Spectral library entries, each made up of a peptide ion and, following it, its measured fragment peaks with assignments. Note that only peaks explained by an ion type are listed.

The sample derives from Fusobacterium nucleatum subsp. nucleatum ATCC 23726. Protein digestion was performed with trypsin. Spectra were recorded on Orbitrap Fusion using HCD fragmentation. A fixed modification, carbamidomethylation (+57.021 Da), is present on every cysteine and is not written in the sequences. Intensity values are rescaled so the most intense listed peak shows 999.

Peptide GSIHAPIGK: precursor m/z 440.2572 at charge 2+
485.309/219 y5
466.242/278 b5
448.231/115 b5-H2O
438.247/149 a5
414.272/501 y4
395.204/195 b4
367.209/128 a4
317.219/87 y3
311.688/240 y6 2+
204.135/631 y2
186.124/152 y2-H2O
147.113/898 y1
130.086/946 y1-NH3
129.102/999 y1-H2O
110.071/516 H immonium
Assignment confidence: 0.99